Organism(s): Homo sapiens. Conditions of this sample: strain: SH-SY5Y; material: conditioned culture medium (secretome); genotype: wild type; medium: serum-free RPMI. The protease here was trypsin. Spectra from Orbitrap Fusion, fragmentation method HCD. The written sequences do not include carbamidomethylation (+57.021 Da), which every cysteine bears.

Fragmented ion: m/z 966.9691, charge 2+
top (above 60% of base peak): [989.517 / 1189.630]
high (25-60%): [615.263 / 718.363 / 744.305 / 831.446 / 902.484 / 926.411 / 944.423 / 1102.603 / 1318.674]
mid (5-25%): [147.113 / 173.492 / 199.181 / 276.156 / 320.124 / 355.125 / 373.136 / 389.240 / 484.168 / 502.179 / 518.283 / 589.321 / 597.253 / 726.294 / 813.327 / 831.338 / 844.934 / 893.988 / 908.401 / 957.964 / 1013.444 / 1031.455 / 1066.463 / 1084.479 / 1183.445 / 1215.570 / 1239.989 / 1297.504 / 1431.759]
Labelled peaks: y1 (147.113), y2 (276.156), b3-H2O (355.125), b3 (373.136), y3 (389.240), b4-H2O (484.168), b4 (502.179), y4 (518.283), y5 (589.321), b5-H2O (597.253), b5 (615.263), y6 (718.363), b6-H2O (726.294), b6 (744.305), b7-H2O (813.327), b7 (831.338), y7 (831.446), y15^2 (844.934), y8 (902.484), b8-H2O (926.411), b8 (944.423), precursor-H2O^2 (957.964), y9 (989.517), b9-H2O (1013.444), b9 (1031.455), b10-H2O (1084.479), y10 (1102.603), y11 (1189.630), b11 (1215.570), y12 (1318.674), y13 (1431.759)
ID: EDQELESLSAIEAELEK
Match confidence: high
Alternatives: none in contention
Modifications: none | Theoretical neutral mass: 1931.9211 Da | Observed mass: 1931.924 Da | Order taken from the database: E1-D2